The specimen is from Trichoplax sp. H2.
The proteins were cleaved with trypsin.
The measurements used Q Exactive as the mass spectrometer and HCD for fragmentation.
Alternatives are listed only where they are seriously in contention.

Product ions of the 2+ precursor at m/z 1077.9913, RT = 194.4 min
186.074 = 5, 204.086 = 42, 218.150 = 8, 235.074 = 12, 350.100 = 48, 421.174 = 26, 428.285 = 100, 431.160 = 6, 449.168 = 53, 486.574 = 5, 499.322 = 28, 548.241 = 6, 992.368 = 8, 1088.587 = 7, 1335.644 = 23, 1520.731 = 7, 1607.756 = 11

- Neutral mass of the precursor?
  2153.968 Da, found by subtracting 1.00728 from the m/z and multiplying the difference by 2.

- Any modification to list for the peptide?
  Yes, report oxidation on M2, carbamidomethylation on C10 and carbamidomethylation on C14.

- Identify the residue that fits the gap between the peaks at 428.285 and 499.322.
  For a gap of 71.037, the match is alanine (A), with residue mass 71.037.

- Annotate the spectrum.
  y4 at 428.285 | b4 at 449.168 | b3 at 350.100 | y5 at 499.322 | a4 at 421.174 | y12 at 1335.644 | b2 at 235.074 | y15 at 1607.756 | y2 at 218.150 | y14 at 1520.731 | y10 at 1088.587 | b5 at 548.241 | b4-H2O at 431.160

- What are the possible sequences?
  SM[+15.9949]DVVSNASC[+57.0215]TTNC[+57.0215]LAPLAK (very strong, 99%)